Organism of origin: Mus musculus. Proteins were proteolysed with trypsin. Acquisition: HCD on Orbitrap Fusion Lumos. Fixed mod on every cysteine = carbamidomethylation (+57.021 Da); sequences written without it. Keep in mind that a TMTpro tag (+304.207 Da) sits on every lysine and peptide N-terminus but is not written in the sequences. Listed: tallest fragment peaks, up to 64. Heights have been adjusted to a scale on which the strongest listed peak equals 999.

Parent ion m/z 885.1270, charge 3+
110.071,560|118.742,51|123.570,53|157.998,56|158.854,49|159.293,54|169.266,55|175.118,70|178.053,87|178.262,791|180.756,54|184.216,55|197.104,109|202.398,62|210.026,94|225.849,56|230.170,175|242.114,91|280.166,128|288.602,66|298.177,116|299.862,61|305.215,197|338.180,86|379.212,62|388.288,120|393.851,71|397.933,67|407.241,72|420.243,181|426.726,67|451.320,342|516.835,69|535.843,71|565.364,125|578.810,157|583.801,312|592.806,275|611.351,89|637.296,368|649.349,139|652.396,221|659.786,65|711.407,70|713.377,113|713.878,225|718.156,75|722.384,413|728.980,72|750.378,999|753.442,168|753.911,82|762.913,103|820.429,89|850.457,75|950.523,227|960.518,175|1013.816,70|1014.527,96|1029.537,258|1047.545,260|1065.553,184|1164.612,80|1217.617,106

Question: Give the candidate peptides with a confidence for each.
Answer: DCGIPLSHLQVDGGM[Oxidation]TSNK
Posterior probability: 99%

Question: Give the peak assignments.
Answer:
- 451.320: y1
- 565.364: y2
- 652.396: y3
- 753.442: y4
- 1014.527: y7
- 420.243: b1
- 637.296: b3
- 750.378: b4
- 960.518: b6
- 1047.545: b7
- 592.806: b8^2
- 649.349: b9^2
- 713.377: b10^2
- 762.913: b11^2
- 820.429: b12^2
- 950.523: y7-CH4SO
- 1065.553: y8-CH4SO
- 1164.612: y9-CH4SO
- 1029.537: b7-H2O
- 583.801: b8-H2O^2
- 753.911: b11-H2O^2
- 722.384: a4
- 280.166: internal PLS-H2O
- 298.177: internal PLS
- 338.180: internal LSH
- 379.212: internal HLQ
- 110.071: imm. H
- 305.215: cleaved tag

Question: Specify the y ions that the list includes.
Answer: y1, y2, y3, y4 and y7.